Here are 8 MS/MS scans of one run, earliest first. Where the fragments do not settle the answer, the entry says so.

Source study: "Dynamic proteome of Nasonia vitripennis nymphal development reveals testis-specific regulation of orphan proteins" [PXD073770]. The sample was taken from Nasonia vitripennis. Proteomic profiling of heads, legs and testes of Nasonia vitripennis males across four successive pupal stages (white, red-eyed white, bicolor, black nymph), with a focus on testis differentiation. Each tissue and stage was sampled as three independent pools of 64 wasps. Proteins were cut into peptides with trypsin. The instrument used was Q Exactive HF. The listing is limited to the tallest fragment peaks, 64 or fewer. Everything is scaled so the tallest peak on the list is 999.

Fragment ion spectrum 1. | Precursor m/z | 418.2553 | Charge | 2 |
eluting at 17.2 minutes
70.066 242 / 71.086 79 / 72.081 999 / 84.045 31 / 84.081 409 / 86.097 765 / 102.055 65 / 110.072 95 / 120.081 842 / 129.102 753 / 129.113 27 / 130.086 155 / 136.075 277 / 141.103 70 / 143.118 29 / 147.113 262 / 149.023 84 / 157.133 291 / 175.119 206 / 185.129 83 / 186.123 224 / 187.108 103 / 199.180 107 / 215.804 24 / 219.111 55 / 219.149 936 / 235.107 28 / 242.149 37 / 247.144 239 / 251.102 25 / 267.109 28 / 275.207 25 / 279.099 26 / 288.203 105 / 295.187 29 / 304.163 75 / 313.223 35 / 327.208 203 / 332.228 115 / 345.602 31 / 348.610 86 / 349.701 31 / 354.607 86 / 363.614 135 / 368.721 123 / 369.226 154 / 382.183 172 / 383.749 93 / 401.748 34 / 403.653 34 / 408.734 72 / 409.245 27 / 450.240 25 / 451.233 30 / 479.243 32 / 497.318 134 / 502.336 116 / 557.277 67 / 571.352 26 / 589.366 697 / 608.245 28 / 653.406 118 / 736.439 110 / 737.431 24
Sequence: VFSGIGKK
Confidence in the match: almost certain, 99%
Not ruled out: none close
Identified fragments: 72.081 imm. V | 84.081 imm. K-NH3 | 86.097 imm. L/I | 120.081 imm. F | 129.102 y1-H2O | 130.086 y1-NH3 | 147.113 y1 | 186.123 int. GK | 219.149 a2 | 235.107 int. FS | 247.144 b2 | 275.207 y2 | 295.187 y6++ | 332.228 y3 | 368.721 y7++ | 409.245 p-H2O++ | 502.336 y5 | 571.352 y6-H2O | 589.366 y6 | 736.439 y7

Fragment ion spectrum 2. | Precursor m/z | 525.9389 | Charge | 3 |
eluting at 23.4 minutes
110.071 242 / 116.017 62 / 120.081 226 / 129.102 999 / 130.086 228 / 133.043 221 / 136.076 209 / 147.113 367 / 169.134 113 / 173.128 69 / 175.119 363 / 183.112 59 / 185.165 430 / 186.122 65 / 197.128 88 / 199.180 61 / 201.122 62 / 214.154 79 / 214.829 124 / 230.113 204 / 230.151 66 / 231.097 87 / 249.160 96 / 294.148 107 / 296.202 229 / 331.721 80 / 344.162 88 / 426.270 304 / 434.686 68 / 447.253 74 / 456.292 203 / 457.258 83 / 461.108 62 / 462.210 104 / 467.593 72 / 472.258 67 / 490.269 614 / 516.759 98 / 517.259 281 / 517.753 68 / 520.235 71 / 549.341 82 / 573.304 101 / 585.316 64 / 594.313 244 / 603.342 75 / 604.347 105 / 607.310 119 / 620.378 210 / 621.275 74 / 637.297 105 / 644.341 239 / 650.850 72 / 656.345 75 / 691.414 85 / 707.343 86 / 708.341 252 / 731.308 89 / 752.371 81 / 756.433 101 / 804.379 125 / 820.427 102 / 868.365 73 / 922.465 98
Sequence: QIKPVAAC(cam)AM(ox)PVM(ox)K
Confidence in the match: highly likely, 90%
Not ruled out: none close
Identified fragments: 129.102 y1-H2O | 130.086 y1-NH3 | 133.043 imm. C(cam) | 147.113 y1 | 214.154 a2 | 230.151 y2-CH4SO | 294.148 y2 | 344.162 int. M(ox)PV | 426.270 y4-CH4SO | 434.686 y7++ | 472.258 y4-H2O | 490.269 y4 | 549.341 b5-NH3 | 573.304 y5-CH4SO | 620.378 b6-NH3 | 637.297 y5 | 644.341 y6-CH4SO | 691.414 b7-NH3 | 708.341 y6 | 868.365 y7 | 922.465 b9-NH3

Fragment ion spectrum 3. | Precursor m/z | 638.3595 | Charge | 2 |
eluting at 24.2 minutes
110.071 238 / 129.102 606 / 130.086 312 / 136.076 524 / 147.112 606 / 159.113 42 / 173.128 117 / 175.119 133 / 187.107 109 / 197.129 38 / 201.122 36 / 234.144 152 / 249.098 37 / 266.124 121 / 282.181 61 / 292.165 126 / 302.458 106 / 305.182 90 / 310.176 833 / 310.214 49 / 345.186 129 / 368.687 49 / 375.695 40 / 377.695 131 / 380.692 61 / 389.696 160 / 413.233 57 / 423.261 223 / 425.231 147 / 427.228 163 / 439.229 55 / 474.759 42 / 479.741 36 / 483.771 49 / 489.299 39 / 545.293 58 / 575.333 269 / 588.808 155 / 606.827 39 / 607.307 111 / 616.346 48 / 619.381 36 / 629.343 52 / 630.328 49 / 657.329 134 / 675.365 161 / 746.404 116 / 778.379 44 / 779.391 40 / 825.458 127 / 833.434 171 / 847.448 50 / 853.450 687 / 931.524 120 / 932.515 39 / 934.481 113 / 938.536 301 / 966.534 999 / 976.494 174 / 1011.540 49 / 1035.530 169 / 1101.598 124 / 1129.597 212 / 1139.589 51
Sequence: TSRPNTPVIYK
Confidence in the match: almost certain, 99%
Not ruled out: none close
Identified fragments: 129.102 y1-H2O | 130.086 y1-NH3 | 136.076 imm. Y | 147.112 y1 | 197.129 int. PV | 292.165 y2-H2O | 310.176 y2 | 310.214 int. PVI | 345.186 b3 | 368.687 b7-H2O++ | 377.695 b7++ | 423.261 y3 | 427.228 b8++ | 483.771 b9++ | 619.381 y5 | 657.329 b6 | 825.458 a8 | 853.450 b8 | 931.524 y8 | 938.536 a9 | 966.534 b9 | 1101.598 a10 | 1129.597 b10
Probable co-eluting peptide: HEKPGSAAVTTSAGEAIASK/3 at m/z 638.00, with 234.144 y2 | 305.182 y3 | 489.299 y5 | 675.365 y7 | 746.404 y8 | 778.379 b8 | 833.434 y9 | 934.481 y10 | 1035.530 y11

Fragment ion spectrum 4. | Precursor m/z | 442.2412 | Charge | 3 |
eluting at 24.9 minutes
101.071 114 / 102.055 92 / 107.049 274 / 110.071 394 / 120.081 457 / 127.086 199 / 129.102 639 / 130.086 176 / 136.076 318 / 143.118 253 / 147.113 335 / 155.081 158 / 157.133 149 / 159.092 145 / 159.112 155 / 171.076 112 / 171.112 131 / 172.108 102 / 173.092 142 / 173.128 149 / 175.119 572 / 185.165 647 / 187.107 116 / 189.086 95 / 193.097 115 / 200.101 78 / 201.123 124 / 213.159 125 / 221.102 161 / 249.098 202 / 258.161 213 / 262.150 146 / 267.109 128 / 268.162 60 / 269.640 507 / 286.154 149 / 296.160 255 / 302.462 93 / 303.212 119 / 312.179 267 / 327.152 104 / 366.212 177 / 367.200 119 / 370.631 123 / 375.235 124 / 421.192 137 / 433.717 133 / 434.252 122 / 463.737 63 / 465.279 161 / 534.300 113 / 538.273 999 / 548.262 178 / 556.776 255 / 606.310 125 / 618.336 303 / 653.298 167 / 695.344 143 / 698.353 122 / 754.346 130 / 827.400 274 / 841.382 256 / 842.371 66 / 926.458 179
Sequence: IVWVEEHEKR
Confidence in the match: highly likely, 90%
Not ruled out: none close
Identified fragments: 102.055 imm. E | 110.071 imm. H | 159.092 imm. W | 175.119 y1 | 185.165 a2 | 213.159 b2 | 303.212 y2 | 463.737 y7++ | 548.262 y8-NH3++ | 556.776 y8++ | 606.310 y9++ | 698.353 y5 | 827.400 y6 | 926.458 y7

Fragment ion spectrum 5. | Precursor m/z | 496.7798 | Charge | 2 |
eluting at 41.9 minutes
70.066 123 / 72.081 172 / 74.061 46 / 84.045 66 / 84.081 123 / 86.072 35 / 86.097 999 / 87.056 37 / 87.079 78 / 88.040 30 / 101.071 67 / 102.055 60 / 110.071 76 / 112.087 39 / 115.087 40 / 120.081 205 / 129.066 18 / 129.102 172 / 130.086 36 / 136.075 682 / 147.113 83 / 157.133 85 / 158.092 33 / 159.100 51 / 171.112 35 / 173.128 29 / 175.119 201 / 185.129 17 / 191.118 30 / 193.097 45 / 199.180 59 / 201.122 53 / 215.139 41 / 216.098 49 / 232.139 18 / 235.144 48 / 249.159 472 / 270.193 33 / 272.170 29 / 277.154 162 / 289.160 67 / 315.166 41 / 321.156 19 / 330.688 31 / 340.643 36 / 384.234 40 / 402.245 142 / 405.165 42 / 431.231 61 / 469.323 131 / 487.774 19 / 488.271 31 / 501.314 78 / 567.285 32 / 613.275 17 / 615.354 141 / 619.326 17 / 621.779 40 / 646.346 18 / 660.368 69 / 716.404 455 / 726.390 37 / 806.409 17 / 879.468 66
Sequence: LYTNVLNR
Confidence in the match: almost certain, 99%
Not ruled out: none close
Identified fragments: 72.081 imm. V | 74.061 imm. T | 86.097 imm. L/I | 87.056 imm. N | 112.087 imm. R-NH3 | 136.075 imm. Y | 158.092 y1-NH3 | 175.119 y1 | 216.098 int. TN | 249.159 a2 | 277.154 b2 | 289.160 y2 | 315.166 int. TNV | 384.234 y3-H2O | 402.245 y3 | 431.231 y7-H2O++ | 487.774 p-H2O++ | 488.271 p-NH3++ | 501.314 y4 | 615.354 y5 | 716.404 y6 | 879.468 y7

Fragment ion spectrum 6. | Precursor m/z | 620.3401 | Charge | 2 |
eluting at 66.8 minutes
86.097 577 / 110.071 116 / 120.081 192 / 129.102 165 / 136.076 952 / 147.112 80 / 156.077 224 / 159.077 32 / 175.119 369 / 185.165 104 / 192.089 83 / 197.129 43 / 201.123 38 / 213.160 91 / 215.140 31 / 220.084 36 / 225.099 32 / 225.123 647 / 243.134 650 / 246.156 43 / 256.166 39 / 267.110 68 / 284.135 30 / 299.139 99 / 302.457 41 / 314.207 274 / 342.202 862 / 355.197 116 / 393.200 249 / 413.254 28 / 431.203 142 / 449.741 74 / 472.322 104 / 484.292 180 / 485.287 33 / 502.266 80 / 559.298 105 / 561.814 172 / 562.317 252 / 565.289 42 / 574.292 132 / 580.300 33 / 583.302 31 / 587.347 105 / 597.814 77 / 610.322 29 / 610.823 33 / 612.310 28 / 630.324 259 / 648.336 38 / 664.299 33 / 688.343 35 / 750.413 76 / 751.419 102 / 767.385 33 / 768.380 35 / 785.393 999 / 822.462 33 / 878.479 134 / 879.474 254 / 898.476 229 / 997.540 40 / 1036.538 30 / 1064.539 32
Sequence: DIILVSFNYR
Confidence in the match: more likely than not, 65%
Not ruled out: something unlisted - less likely, 35%
Identified fragments: 86.097 imm. L/I | 120.081 imm. F | 136.076 imm. Y | 175.119 y1 | 185.165 int. LV-CO | 201.123 a2 | 213.160 int. LV | 314.207 a3 | 342.202 b3 | 393.200 y6++ | 449.741 y7++ | 767.385 y6-H2O | 785.393 y6 | 898.476 y7

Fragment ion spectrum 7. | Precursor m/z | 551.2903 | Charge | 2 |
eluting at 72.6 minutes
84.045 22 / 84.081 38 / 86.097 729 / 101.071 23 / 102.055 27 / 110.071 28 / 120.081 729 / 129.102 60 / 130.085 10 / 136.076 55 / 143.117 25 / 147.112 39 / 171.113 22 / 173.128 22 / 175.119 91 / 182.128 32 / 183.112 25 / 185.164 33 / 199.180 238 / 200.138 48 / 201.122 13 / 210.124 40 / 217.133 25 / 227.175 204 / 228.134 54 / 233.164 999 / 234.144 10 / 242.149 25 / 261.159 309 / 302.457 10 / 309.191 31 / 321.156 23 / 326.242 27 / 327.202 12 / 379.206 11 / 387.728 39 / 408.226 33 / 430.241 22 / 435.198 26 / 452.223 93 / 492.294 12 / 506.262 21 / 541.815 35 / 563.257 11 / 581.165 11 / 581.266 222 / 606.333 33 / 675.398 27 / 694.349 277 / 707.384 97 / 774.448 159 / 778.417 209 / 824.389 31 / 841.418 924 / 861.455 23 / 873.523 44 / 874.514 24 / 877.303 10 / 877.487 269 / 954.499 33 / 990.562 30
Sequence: FIFLENYR
Confidence in the match: almost certain, 99%
Not ruled out: none close
Identified fragments: 84.045 imm. E-H2O | 86.097 imm. L/I | 102.055 imm. E | 120.081 imm. F | 136.076 imm. Y | 175.119 y1 | 233.164 a2 | 261.159 b2 | 321.156 y2-NH3 | 408.226 b3 | 435.198 y3-NH3 | 452.223 y3 | 563.257 y4-H2O | 581.266 y4 | 694.349 y5 | 824.389 y6-NH3 | 841.418 y6 | 954.499 y7

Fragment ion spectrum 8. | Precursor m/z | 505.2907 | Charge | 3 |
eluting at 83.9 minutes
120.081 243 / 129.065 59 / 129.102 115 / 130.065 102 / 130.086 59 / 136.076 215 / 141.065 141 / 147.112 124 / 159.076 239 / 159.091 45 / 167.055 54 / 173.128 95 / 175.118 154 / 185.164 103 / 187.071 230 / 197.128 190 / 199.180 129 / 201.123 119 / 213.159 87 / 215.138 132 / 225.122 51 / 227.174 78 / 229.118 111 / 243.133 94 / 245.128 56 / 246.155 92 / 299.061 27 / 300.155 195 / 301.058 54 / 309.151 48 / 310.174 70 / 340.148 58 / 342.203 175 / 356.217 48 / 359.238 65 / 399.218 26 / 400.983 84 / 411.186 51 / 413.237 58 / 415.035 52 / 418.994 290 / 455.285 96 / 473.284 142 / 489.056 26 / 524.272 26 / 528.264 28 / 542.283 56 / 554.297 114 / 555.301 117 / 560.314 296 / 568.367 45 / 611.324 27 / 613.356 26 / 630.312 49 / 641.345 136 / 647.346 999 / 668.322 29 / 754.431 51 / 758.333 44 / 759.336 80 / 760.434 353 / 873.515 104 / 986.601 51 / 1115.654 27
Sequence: GELVELLISSNIAR
Confidence in the match: almost certain, 99%
Not ruled out: none close
Identified fragments: 159.076 a2 | 173.128 int. IS-CO | 175.118 y1 | 185.164 int. LV-CO | 187.071 b2 | 199.180 int. LL-CO | 201.123 int. IS | 213.159 int. LV | 215.138 int. EL-CO | 225.122 int. EL-H2O | 227.174 int. LL | 229.118 int. VE | 243.133 int. EL | 246.155 y2 | 300.155 b3 | 342.203 int. ELV | 356.217 int. ELL | 359.238 y3 | 399.218 b4 | 455.285 int. LVEL | 473.284 y4 | 528.264 b5 | 560.314 y5 | 613.356 a6 | 630.312 y6-NH3 | 641.345 b6 | 647.346 y6 | 754.431 b7 | 760.434 y7 | 873.515 y8 | 986.601 y9 | 1115.654 y10